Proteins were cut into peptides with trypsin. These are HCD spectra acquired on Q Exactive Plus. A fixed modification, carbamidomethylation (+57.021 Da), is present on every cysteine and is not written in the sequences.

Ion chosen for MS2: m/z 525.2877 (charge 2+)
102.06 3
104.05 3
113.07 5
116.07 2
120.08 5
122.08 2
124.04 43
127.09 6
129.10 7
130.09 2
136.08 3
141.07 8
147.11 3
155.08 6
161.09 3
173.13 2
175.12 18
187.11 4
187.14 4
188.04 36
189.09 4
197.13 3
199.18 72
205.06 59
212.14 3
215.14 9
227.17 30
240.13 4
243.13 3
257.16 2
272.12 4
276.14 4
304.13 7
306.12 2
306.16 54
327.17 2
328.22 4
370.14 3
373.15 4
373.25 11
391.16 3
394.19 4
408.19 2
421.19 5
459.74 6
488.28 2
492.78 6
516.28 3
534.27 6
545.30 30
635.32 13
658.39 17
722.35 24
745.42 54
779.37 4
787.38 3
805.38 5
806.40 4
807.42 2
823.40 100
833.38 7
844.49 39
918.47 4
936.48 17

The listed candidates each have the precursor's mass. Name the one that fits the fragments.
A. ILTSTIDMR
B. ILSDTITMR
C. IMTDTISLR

A (ILTSTIDMR).

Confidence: almost certain, 99%
Fragment assignments: 104.05 -> imm M | 161.09 -> internal-TS-CO | 175.12 -> y(1)+ | 187.14 -> internal-LT-CO | 189.09 -> internal-TS | 197.13 -> internal-LT-H2O | 199.18 -> a(2)+ | 215.14 -> internal-LT | 227.17 -> b(2)+ | 306.16 -> y(2)+ | 328.22 -> b(3)+ | 421.19 -> y(3)+ | 459.74 -> y(8)-H2O++ | 516.28 -> prec-H2O++ | 534.27 -> y(4)+ | 635.32 -> y(5)+ | 722.35 -> y(6)+ | 805.38 -> y(7)-H2O+ | 823.40 -> y(7)+ | 918.47 -> y(8)-H2O+ | 936.48 -> y(8)+
Apparently also in the isolation window: GM(ox)VSIGDVVR, charge 2, m/z 524.78; its peaks: 205.06 -> b(2)+ | 304.13 -> b(3)+ | 373.25 -> y(3)+ | 391.16 -> b(4)+ | 488.28 -> y(4)+ | 545.30 -> y(5)+ | 658.39 -> y(6)+ | 745.42 -> y(7)+ | 844.49 -> y(8)+